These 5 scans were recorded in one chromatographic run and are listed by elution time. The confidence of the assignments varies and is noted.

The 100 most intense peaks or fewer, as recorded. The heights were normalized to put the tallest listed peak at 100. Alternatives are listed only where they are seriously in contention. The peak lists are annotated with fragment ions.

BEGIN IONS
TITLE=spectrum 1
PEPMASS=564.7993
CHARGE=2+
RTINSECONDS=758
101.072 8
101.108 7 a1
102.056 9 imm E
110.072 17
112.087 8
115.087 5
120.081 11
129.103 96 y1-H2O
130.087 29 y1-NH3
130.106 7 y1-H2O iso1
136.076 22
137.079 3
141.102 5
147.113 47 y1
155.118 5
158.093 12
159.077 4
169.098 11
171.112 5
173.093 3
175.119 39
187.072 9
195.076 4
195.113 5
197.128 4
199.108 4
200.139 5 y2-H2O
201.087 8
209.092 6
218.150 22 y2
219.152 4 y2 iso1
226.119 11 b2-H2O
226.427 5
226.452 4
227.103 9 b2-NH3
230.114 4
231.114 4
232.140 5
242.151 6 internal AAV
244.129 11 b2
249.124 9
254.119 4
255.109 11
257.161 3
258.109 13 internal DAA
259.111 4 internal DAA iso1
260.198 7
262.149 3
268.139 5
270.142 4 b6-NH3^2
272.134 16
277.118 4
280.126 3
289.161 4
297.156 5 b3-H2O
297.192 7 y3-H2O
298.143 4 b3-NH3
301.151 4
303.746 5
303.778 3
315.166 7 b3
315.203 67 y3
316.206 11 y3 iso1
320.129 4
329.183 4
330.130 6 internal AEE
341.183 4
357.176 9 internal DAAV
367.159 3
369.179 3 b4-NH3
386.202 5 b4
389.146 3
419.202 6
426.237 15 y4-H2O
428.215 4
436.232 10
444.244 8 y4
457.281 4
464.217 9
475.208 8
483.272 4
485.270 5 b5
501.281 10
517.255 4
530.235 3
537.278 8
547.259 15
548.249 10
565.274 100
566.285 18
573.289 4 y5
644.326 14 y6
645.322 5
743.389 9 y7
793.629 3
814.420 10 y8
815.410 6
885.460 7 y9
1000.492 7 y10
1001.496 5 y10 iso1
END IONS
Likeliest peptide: KDAAVAEEPAK - secure, 99%
Monoisotopic mass: 1127.5823 Da | Protein match: Protein bangles and beads (bnb, P29746) | Residues the ladder does not order: none

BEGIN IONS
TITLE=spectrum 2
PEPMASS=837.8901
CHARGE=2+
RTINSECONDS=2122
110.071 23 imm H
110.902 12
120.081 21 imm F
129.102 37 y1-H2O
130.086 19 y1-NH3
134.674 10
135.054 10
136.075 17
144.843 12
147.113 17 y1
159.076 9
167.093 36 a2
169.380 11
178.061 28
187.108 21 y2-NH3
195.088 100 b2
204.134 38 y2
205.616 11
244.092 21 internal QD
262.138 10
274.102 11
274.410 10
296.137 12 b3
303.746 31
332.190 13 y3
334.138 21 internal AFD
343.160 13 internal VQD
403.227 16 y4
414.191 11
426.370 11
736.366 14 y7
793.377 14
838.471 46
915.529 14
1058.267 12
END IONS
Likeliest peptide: GHTDSVQDVAFDAQGK - probable, 90%
Monoisotopic mass: 1673.7645 Da | Protein match: Lissencephaly-1 homolog (Lis-1, Q7KNS3) | Residues the ladder does not order: G1-H2, D4-V9, A10-D12

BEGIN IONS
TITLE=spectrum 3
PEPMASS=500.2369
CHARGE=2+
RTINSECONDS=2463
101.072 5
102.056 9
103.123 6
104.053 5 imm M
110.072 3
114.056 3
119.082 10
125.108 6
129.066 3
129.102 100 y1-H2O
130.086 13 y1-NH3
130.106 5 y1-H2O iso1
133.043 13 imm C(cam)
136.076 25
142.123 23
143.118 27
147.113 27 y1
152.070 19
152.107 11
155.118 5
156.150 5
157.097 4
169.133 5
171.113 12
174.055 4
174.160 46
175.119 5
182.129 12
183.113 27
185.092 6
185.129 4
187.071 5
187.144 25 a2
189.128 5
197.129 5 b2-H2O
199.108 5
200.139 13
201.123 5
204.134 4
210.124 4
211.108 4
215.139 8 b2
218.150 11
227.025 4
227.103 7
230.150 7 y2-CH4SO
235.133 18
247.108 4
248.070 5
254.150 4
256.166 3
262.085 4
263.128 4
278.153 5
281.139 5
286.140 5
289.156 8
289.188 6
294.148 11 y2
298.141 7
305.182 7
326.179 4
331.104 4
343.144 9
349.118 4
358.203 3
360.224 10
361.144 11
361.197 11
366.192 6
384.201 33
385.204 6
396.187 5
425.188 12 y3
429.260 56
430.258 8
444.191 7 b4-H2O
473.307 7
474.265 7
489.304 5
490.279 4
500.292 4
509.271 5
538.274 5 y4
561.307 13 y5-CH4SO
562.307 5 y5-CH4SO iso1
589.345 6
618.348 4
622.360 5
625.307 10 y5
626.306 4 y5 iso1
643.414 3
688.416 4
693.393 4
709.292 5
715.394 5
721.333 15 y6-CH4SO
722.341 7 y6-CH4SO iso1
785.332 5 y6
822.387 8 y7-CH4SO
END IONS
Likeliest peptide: LTC[Carbamidomethyl]SLMM[Oxidation]K - uncertain, 55% or LTC[Carbamidomethyl]SLM[Oxidation]MK - outside chance, 35%
Positional isomers that this scan does not fully resolve.
Protein match: Small ribosomal subunit protein uS7A (RpS5a, Q24186)
Probable co-eluting peptide: QVEGILAAAK [z=2] - y2 = 218.150, y3 = 289.188, y4 = 360.224, y5 = 473.307, y7 = 643.414

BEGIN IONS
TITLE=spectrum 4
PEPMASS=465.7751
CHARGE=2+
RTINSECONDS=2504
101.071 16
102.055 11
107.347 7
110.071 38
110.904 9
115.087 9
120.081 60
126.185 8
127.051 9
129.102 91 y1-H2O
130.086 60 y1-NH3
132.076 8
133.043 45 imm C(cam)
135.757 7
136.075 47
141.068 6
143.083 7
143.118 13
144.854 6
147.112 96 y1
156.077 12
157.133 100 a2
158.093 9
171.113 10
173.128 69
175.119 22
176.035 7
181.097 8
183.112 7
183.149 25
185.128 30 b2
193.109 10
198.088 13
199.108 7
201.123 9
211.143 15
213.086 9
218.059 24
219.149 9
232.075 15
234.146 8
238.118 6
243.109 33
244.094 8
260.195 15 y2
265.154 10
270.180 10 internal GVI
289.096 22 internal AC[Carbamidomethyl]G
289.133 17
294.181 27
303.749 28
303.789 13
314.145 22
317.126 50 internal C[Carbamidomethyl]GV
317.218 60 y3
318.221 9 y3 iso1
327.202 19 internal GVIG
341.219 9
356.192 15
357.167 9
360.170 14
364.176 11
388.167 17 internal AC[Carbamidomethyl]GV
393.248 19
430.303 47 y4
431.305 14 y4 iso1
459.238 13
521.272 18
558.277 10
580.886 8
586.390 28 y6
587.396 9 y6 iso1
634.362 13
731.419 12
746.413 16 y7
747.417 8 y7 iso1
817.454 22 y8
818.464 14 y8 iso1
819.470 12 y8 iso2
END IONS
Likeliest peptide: IAC[Carbamidomethyl]GVIGIK - secure, 99%
Monoisotopic mass: 929.5368 Da | Protein match: Extracellular superoxide dismutase [Cu-Zn] (Sod3, Q7JR71) | Residues the ladder does not order: G4-V5

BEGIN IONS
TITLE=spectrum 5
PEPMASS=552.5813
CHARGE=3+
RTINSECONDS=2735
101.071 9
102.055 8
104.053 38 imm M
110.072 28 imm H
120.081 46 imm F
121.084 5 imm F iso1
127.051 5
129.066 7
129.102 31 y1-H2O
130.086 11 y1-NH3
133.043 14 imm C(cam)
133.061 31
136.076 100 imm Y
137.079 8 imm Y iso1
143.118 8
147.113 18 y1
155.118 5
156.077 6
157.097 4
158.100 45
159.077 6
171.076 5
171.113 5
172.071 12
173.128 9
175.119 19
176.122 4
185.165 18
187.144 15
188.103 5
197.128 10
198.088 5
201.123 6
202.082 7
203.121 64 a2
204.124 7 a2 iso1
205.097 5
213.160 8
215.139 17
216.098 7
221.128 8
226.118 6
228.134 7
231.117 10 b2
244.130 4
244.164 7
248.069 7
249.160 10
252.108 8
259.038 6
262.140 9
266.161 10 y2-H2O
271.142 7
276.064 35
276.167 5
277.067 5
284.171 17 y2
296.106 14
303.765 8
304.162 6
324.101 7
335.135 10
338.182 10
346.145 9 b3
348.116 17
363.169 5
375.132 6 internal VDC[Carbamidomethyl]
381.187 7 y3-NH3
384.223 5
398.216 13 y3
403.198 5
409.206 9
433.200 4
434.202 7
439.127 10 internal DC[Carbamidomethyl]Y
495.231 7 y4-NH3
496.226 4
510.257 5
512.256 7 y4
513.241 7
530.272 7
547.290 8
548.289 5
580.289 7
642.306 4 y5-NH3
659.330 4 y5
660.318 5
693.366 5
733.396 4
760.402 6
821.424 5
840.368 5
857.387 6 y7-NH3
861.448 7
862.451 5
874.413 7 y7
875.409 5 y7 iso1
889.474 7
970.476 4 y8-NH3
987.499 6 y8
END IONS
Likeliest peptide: MVDC[Carbamidomethyl]YLNTFNNHK - secure, 99%
Monoisotopic mass: 1654.7232 Da | Residues the ladder does not order: M1-V2, C4-Y5, N7-T8

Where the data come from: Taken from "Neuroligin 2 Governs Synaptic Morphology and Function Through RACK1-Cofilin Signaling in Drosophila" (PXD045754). Species of origin: Drosophila melanogaster. Sample conditions: extract: affinity pull-down. Enzymatic digestion was performed using trypsin. Spectra were acquired by HCD fragmentation; the instrument was Q Exactive.